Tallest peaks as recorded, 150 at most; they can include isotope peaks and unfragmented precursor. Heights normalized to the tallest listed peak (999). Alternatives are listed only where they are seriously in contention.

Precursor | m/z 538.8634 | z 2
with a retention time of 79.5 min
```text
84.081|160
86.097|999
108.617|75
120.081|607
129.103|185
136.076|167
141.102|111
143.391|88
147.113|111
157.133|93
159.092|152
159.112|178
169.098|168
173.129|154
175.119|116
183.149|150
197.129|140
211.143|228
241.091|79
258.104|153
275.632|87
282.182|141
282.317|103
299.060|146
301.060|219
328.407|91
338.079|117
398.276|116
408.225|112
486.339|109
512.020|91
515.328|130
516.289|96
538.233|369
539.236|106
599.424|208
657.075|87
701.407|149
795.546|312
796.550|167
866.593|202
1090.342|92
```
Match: LPAPVLVVLR (0.99)
Modified residues: none
Molecular formula: C52H93N13O11
Share of listed intensity explained: 35%
Cleavages seen: 5 of 9
Organism: Homo sapiens
Observed mass: 1075.712 Da
Stretches of unproven order: L1-P2, P4-V5, V7-L9
Fragment annotation:
imm. L/I 86.097
y7 795.546
b2 211.143
y5 599.424
y7 isotope 796.550
a2 183.149
b3 282.182
y7++ 398.276
y1 175.119
y4 486.339

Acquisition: Organism(s): Homo sapiens. Conditions of this sample: material: wound fluid; clinical group: fingertip amputation wound; treatment: silicone finger cap. Peptides were produced with trypsin as the protease. Acquired on Q Exactive HF.